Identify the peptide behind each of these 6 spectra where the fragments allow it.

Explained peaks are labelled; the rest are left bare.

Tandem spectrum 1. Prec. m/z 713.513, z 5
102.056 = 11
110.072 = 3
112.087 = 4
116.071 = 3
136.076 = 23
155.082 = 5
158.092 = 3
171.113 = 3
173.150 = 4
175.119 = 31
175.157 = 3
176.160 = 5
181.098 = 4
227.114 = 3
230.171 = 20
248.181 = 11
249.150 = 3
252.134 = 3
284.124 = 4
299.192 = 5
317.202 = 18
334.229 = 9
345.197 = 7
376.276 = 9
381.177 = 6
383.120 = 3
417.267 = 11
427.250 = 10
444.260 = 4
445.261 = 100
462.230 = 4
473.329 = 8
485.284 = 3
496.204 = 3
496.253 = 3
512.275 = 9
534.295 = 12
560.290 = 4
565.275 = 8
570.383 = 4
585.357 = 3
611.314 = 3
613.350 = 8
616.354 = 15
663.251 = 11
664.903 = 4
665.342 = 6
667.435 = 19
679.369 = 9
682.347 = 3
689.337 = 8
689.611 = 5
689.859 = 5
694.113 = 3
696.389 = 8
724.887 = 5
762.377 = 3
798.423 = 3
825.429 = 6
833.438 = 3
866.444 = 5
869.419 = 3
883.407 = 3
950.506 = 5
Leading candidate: unassigned
Neutral mass: 3562.529 Da

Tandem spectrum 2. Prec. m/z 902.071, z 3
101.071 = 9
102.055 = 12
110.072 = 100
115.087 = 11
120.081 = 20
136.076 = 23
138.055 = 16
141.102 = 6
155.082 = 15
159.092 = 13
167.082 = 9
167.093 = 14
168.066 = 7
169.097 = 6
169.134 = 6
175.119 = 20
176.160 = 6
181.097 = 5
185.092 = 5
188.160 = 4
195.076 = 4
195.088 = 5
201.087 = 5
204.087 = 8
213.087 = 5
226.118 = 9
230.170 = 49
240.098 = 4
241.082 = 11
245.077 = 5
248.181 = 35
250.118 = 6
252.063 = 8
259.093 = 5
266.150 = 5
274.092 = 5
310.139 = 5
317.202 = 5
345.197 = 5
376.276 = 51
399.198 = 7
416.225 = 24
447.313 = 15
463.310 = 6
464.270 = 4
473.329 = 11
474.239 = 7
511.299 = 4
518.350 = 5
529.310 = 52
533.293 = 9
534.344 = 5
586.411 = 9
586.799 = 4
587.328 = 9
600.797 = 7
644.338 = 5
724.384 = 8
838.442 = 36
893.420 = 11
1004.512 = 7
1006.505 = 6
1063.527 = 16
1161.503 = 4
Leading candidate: no peptide assigned
Neutral mass: 2703.191 Da

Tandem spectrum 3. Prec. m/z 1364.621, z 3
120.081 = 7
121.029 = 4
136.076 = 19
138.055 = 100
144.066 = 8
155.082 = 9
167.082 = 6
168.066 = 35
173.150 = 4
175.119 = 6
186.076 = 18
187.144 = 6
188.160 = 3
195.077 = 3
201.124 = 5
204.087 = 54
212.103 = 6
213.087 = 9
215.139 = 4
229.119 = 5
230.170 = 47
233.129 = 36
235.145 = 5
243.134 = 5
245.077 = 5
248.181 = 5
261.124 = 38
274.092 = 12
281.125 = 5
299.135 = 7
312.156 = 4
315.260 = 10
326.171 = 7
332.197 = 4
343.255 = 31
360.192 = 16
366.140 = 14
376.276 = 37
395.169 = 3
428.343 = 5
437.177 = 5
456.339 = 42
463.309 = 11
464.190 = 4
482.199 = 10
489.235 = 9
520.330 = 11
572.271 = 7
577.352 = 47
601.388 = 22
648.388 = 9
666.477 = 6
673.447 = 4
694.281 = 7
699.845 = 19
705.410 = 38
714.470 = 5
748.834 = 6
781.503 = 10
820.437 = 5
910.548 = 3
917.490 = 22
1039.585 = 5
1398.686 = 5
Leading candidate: none found
Neutral mass: 4090.841 Da

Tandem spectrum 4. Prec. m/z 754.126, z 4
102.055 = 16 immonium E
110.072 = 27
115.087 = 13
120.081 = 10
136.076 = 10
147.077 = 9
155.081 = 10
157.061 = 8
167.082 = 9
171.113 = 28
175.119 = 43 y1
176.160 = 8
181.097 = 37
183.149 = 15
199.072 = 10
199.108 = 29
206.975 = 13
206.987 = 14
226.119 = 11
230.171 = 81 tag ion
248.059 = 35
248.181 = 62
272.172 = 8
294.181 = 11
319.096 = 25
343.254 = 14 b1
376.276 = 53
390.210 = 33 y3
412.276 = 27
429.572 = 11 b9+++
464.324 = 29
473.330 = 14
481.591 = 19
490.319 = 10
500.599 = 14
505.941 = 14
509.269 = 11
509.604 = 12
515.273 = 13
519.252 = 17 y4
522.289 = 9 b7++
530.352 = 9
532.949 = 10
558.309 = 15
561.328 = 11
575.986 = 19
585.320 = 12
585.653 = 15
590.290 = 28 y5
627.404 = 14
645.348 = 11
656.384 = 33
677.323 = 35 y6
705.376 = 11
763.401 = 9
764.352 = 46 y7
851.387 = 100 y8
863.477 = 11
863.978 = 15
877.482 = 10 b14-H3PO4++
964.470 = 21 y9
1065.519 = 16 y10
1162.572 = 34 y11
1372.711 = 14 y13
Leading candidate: (tmt)-LREQGTESRSST(ph)PLPTISSSAENTR [50%] or (tmt)-LREQGTESRSS(ph)TPLPTISSSAENTR [15%] or (tmt)-LREQGTESRS(ph)STPLPTISSSAENTR [15%] or (tmt)-LREQGTES(ph)RSSTPLPTISSSAENTR [15%]
Protein match: Lamina-associated polypeptide 2, isoform alpha (TMPO, P42166)
Neutral mass: 3012.475 Da

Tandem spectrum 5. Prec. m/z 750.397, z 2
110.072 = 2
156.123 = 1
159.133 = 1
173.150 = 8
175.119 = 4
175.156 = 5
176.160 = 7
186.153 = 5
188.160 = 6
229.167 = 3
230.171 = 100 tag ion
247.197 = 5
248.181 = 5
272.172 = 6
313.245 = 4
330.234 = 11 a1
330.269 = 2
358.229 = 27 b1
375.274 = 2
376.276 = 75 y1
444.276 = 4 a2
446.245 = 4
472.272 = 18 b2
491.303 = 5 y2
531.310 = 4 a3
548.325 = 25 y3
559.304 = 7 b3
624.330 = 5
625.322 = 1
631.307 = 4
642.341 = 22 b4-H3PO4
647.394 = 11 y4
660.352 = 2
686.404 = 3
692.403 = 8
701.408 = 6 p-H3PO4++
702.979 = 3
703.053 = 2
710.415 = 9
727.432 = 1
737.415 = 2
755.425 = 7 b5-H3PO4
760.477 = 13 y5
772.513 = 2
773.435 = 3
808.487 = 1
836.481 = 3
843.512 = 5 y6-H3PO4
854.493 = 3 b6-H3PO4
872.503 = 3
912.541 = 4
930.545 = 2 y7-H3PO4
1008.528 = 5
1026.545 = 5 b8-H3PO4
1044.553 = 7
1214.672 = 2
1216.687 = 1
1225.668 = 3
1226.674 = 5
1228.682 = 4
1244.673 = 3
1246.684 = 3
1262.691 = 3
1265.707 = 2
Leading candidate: (tmt)-QNST(ph)LVGDK(tmt) [98%]
Elemental formula: C55[13C]8H109N14[15N]2O23P
Calculated mass: 1498.7798 Da
Protein match: ATPase family AAA domain-containing protein 2 (ATAD2, Q6PL18)
Neutral mass: 1498.779 Da
Stretches of unproven order: none

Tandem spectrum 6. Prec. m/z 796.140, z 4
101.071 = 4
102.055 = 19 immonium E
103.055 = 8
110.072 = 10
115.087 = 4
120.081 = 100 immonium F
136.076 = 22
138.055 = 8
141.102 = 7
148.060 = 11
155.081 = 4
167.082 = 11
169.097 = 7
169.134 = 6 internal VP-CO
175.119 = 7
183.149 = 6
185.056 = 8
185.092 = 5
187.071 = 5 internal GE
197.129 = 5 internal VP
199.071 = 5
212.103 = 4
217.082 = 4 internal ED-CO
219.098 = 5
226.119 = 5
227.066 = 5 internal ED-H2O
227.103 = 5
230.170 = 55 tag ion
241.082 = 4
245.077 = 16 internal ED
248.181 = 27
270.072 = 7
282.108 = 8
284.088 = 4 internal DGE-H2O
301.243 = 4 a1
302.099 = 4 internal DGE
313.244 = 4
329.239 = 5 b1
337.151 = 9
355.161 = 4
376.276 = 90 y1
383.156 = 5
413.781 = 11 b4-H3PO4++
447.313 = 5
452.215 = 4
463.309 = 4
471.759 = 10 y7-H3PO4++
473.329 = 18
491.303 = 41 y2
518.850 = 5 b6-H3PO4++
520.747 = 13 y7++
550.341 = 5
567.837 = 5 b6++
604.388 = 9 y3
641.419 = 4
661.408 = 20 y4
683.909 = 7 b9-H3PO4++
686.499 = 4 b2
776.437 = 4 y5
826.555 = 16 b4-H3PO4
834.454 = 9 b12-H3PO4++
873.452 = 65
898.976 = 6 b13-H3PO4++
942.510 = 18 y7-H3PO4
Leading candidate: (tmt)-VK(tmt)AS(ph)PITNDGEDEFVPS(ph)DGLDK(tmt) with an M+1 precursor [99%]
Elemental formula: C124[13C]12H219N28[15N]3O51P2
Calculated mass: 3179.5285 Da
Protein match: DNA topoisomerase 2-beta (TOP2B, Q02880)
Neutral mass: 3180.531 Da (M+1 peak)
Stretches of unproven order: A3-I6, T7-V15, P16-S17

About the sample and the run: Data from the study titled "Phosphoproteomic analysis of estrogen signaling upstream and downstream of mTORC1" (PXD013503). The sample was sourced from Homo sapiens. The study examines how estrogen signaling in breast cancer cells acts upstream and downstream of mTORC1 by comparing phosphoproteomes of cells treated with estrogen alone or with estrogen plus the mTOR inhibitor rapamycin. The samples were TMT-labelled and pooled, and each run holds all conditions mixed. Spectra from Q Exactive.